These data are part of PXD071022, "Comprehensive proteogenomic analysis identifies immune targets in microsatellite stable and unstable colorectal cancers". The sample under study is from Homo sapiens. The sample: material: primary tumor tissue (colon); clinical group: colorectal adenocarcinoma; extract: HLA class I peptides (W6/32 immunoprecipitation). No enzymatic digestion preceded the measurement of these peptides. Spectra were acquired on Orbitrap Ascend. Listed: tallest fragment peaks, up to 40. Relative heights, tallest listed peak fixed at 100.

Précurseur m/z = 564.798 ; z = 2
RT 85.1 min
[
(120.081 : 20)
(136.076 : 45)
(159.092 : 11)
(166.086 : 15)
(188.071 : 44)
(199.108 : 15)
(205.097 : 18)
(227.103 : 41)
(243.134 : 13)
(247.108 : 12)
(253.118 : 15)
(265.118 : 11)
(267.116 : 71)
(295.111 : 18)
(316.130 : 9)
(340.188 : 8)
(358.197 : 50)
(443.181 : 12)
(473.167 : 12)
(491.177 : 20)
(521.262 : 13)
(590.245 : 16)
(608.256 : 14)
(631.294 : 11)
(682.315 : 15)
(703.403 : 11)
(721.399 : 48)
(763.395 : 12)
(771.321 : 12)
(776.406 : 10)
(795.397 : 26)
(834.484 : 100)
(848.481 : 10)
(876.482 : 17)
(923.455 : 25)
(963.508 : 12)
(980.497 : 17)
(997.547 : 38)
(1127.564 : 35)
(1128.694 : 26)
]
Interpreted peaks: 166.086 is y1 +F; 253.118 is y2 +S; 721.399 is y6; 834.484 is y7 +I; 997.547 is y8 +Y; 295.111 is b2 +MY; 763.395 is b6; 876.482 is b7 +L; 963.508 is b8 +S; 267.116 is a2; 848.481 is a7; 120.081 is imm(F); 136.076 is imm(Y)
Leading candidate: MYIARQLSF, probability 99%
Modified residues: none
Elemental formula: C52H81N13O13S
Share of listed intensity explained: 45%
Bonds covered: 6 of 8
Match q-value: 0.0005
Precursor neutral mass: 1127.581 Da